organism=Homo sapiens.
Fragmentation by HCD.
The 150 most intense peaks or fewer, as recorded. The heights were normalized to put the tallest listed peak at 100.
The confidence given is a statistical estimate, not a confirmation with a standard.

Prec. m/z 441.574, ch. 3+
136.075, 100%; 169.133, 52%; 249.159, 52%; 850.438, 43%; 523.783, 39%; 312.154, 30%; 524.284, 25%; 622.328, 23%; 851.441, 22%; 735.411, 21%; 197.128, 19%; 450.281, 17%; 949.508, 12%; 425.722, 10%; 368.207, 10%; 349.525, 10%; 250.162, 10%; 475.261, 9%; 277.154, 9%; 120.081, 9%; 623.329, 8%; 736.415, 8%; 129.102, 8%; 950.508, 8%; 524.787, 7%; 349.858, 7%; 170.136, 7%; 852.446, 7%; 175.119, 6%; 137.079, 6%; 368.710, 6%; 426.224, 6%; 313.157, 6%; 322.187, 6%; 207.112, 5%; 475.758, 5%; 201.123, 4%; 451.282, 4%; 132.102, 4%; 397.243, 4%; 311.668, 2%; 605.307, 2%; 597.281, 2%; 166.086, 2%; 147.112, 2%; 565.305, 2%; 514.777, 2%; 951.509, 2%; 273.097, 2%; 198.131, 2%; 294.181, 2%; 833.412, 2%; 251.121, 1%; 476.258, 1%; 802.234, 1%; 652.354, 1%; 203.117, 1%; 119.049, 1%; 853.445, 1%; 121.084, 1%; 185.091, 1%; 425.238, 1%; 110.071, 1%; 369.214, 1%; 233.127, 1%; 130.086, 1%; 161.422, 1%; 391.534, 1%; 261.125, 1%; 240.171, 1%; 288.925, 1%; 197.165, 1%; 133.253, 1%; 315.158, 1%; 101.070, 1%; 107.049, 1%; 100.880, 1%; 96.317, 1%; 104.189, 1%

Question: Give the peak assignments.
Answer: 175.119 is y1 +R | 322.187 is y2 +F | 450.281 is y3 +K | 565.305 is y4 +D | 622.328 is y5 +G | 311.668 is y5^2 | 735.411 is y6 +L | 368.207 is y6^2 | 850.438 is y7 +D | 425.722 is y7^2 | 949.508 is y8 +V | 475.261 is y8^2 | 523.783 is y9^2 +P | 349.525 is y9^3 | 277.154 is b2 +IY | 833.412 is y7-NH3 | 514.777 is y9-H2O^2 | 249.159 is a2 | 169.133 is internal-PV-CO | 197.128 is internal-PV | 233.127 is internal-YP-CO | 261.125 is internal-YP | 312.154 is internal-PVD | 425.238 is internal-PVDL | 120.081 is Imm-F | 136.075 is Imm-Y | 121.084 is Imm-F isotope | 137.079 is Imm-Y isotope | 170.136 is internal-PV-CO isotope | 198.131 is internal-PV isotope | 250.162 is a2 isotope | 313.157 is internal-PVD isotope | 349.858 is y9^3 isotope | 368.710 is y6^2 isotope | 369.214 is y6^2 2nd isotope | 426.224 is y7^2 isotope | 451.282 is y3 isotope | 475.758 is y8^2 isotope | 476.258 is y8^2 2nd isotope | 524.284 is y9^2 isotope | 524.787 is y9^2 2nd isotope | 623.329 is y5 isotope | 736.415 is y6 isotope | 851.441 is y7 isotope | 852.446 is y7 2nd isotope | 853.445 is y7 3rd isotope | 950.508 is y8 isotope | 951.509 is y8 2nd isotope

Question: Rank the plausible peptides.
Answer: IYPVDLGDKFR
Assignment confidence: almost certain